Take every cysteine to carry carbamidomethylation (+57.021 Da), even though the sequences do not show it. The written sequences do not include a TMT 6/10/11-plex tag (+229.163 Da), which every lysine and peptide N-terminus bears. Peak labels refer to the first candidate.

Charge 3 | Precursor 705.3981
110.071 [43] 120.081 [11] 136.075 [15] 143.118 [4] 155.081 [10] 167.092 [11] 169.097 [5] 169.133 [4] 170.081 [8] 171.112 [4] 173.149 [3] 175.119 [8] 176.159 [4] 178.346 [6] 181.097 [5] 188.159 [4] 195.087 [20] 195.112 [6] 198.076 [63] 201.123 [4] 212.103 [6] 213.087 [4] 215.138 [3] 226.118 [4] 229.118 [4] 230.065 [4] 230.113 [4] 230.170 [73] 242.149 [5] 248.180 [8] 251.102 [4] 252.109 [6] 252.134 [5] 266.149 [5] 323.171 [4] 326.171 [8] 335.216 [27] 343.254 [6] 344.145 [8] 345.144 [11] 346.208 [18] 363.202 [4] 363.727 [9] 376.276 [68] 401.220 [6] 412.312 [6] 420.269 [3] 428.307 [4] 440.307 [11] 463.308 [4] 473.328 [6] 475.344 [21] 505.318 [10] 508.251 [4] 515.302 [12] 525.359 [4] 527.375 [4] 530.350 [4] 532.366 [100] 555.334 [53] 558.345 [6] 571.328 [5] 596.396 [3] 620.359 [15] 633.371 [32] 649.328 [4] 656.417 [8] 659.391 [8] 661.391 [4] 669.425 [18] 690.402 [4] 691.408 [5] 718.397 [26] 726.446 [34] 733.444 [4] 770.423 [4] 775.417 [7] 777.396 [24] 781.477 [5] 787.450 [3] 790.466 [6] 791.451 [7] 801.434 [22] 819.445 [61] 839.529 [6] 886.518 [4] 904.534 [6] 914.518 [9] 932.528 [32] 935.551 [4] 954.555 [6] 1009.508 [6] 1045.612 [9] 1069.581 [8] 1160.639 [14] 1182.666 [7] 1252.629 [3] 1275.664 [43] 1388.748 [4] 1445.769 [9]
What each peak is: 110.071 Imm-H | 136.075 Imm-Y | 143.118 internal IG-CO | 167.092 internal GH-CO | 171.112 internal IG | 195.087 internal GH | 201.123 internal ID-CO | 215.138 internal TI | 229.118 internal ID | 230.170 whole tag | 252.109 internal GHG | 335.216 y4^2+ | 344.145 internal LDD | 363.727 y5^2+ | 376.276 y1 | 412.312 a2 | 420.269 y6^2+ | 440.307 b2 | 475.344 y2 | 532.366 y3 | 555.334 b3 | 669.425 y4 | 690.402 a4 | 718.397 b4 | 726.446 y5 | 791.451 a5 | 801.434 b5-H2O | 819.445 b5 | 839.529 y6 | 904.534 a6 | 914.518 b6-H2O | 932.528 b6 | 954.555 y7 | 1045.612 b7 | 1069.581 y8 | 1160.639 b8 | 1182.666 y9 | 1275.664 b9 | 1388.748 b10 | 1445.769 b11
Interpretation: PIDYTILDDIGHGVK, confident, 99%
Elemental formula: C91[13C]8H158N20[15N]2O28; Intensity explained: 64%; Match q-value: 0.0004; Neutral mass: 2113.172 Da; Order not fixed by the main ion series: P1-I2

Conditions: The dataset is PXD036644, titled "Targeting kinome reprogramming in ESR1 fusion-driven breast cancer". The study covers Homo sapiens and Mus musculus. Digestion protease: trypsin. Acquisition details: instrument LTQ Orbitrap, fragmentation HCD.